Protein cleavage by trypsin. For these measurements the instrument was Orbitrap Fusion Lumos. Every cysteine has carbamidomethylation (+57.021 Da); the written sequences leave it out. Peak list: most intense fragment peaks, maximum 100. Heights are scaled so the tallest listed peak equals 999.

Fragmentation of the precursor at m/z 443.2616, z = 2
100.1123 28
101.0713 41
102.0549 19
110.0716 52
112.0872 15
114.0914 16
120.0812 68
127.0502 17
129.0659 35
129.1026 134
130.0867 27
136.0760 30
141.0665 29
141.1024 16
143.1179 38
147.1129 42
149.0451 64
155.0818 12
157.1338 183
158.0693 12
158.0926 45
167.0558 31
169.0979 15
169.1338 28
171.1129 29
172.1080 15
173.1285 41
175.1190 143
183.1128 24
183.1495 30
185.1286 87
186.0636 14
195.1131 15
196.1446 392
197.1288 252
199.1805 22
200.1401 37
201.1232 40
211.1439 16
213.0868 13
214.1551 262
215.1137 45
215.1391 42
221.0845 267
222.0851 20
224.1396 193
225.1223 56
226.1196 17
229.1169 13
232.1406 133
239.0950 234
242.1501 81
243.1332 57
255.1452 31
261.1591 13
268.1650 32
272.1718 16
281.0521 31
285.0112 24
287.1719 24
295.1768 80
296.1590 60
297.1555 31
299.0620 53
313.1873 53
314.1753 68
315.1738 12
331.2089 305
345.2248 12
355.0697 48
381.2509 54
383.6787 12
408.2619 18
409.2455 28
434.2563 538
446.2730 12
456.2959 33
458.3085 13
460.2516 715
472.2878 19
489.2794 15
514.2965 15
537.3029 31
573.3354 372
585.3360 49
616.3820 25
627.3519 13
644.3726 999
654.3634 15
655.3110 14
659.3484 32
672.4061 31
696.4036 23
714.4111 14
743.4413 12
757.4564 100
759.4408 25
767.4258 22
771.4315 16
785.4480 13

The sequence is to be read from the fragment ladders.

The precursor has m/z 443.2616 and charge 2+, which gives a neutral mass of 884.509 Da.

y series from the C-terminal end, starting value H2O + H+ (19.018):
y1 175.1190: +156.1012 = R
y2 232.1406: +57.0216 = G
y3 331.2089: +99.0683 = V
y4 460.2516: +129.0427 = E
y5 573.3354: +113.0838 = L/I
y6 644.3726: +71.0372 = A
y7 757.4564: +113.0838 = L/I
MH+ - last y ion: 128.06 = Q

The b series is read from the N-terminus and starts from a proton (1.007):
b2 242.1501: +241.1428 = possibly L/I + Q
b3 313.1873: +71.0372 = A

Spectrum assigned to QLAIEVGR (calc. 884.508 Da). The mass differences alone cannot distinguish L from I.

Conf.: secure
Fragment matches: 101.0713 a1, 102.0549 immonium E, 112.0872 immonium R-17, 157.1338 int. LA-28, 158.0926 y1-17, 175.1190 y1, 185.1286 int. LA, 201.1232 int. EV-28, 214.1551 a2, 215.1137 y2-17, 215.1391 int. IE-28, 224.1396 b2-18, 225.1223 b2-17, 229.1169 int. EV, 232.1406 y2, 242.1501 b2, 243.1332 int. IE, 287.1719 y5^2, 295.1768 b3-18, 296.1590 b3-17, 313.1873 b3, 314.1753 y6-17^2, 331.2089 y3, 408.2619 b4-18, 409.2455 b4-17, 434.2563 parent-18^2, 460.2516 y4, 537.3029 b5-18, 573.3354 y5, 627.3519 y6-17, 644.3726 y6, 757.4564 y7